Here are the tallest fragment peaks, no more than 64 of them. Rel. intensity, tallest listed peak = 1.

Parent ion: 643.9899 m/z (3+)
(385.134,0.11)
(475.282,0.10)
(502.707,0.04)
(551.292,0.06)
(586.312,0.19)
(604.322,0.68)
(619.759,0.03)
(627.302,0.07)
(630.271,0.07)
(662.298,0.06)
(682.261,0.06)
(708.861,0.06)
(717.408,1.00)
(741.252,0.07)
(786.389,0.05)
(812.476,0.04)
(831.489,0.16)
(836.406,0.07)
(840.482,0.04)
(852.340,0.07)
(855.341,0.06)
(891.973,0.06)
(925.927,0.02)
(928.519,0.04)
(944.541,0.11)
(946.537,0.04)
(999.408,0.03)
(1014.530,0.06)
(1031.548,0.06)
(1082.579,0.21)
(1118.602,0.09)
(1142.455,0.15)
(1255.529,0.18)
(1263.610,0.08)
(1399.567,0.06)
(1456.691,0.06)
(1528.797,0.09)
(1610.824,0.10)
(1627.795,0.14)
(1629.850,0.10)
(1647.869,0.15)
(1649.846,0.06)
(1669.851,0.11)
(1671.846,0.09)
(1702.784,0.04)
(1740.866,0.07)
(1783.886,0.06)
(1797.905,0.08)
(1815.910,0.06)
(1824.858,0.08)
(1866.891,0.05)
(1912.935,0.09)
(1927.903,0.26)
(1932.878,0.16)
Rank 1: NGETLDS[-18.0106]ISSNLLETNLK (leaning) / NGETLD[-18.0106]SISSNLLETNLK (doubtful)
Observed mass: 1928.948 Da
Fragment annotation (best match):
- 475.28: y4
- 604.32: y5
- 717.41: y6
- 944.54: y8
- 1031.55: y9
- 1118.60: y10
- 1528.80: y14
- 1629.85: y15
- 1815.91: y17
- 630.27: b6
- 1783.89: b17
- 586.31: y5-H2O
- 812.48: y7-H2O
- 1014.53: y9-NH3
- 551.29: y10-NH3++
- 1740.87: y16-H2O
- 1797.91: y17-H2O
- 385.13: b4-NH3
- 682.26: b7-NH3

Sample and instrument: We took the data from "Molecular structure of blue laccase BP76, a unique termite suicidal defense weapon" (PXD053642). Source organism: Neocapritermes taracua. Purified BP76 reduced with TCEP, alkylated with chloroacetamide, digested with LysC then trypsin; nanoLC on C18 (5–35% ACN, 35 min) coupled to timsTOF SCP, positive-mode DDA PASEF. Digestion of the proteins employed trypsin. Analysis was carried out on timsTOF SCP.